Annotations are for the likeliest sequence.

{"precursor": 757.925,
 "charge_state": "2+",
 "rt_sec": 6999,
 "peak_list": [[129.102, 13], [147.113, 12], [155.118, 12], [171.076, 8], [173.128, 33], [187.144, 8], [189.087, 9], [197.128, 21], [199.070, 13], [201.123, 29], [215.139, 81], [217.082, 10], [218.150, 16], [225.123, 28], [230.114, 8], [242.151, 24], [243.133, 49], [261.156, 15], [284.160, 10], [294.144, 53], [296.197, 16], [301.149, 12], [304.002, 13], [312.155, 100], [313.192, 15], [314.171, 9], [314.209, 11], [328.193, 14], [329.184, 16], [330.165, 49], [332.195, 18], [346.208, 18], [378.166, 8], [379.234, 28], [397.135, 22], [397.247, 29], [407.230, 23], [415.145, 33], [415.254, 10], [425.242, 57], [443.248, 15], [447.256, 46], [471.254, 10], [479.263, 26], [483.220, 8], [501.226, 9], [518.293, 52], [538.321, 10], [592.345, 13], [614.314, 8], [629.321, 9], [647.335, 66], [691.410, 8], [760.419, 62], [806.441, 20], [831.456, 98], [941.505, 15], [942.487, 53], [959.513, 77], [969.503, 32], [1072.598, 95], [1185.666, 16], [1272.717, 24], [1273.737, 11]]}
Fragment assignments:
147.113  y1
218.150  y2
346.208  y3
447.256  y4
518.293  y5
647.335  y6
760.419  y7
831.456  y8
959.513  y9
1072.598  y10
1272.717  y12
243.133  b2
330.165  b3
443.248  b4
129.102  y1-H2O
201.123  y2-NH3
329.184  y3-NH3
629.321  y6-H2O
407.230  y8-H2O++
941.505  y9-H2O
942.487  y9-NH3
471.254  y9-H2O++
225.123  b2-H2O
312.155  b3-H2O
425.242  b4-H2O
538.321  b5-H2O
215.139  a2
415.254  a4
230.114  internal TQ
242.151  internal LQ
296.197  internal LSI-H2O
301.149  internal ATQ
314.171  internal AIE
314.209  internal LSI
ID: ELSILQAIEATQAK - 99%
Modifications: none
Monoisotopic mass: 1513.8352 Da
Explained intensity: 70%
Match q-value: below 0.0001
Species: Helicobacter cinaedi
Residues the ladder does not order: E1-L2

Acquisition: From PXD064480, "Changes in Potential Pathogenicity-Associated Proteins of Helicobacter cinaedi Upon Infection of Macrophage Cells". The origin of the sample is Helicobacter cinaedi CCUG 18818 = ATCC BAA-847. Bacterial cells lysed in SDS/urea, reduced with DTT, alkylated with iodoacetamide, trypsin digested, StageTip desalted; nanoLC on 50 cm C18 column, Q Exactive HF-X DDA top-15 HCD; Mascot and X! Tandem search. The digest was prepared with trypsin.